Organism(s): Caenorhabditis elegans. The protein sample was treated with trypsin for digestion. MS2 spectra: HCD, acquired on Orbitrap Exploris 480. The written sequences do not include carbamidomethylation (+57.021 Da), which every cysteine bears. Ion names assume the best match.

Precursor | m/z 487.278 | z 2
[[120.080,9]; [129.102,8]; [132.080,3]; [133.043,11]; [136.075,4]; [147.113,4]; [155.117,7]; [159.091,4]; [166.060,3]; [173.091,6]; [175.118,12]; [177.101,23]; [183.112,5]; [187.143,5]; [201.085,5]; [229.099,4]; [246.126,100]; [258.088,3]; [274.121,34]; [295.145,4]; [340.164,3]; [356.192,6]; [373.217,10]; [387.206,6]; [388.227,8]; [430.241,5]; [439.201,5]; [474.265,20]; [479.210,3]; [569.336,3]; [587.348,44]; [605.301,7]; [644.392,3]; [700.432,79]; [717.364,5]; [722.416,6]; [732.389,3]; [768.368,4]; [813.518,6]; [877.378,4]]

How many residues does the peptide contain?
Length: 8 residues.

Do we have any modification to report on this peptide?
The answer is no.

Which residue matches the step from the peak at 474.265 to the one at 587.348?
The observed gap, 113.083, agrees with the residue mass of leucine or isoleucine (L/I), 113.084.

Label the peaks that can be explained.
175.118 [y1 +R] | 373.217 [y3 +PT] | 474.265 [y4 +T] | 587.348 [y5 +L] | 700.432 [y6 +I] | 813.518 [y7 +I] | 274.121 [b2 +CI] | 387.206 [b3 +I] | 356.192 [y3-NH3] | 569.336 [y5-H2O] | 133.043 [a1] | 246.126 [a2]

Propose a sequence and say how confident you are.
1. CIILTPTR, firm, 99%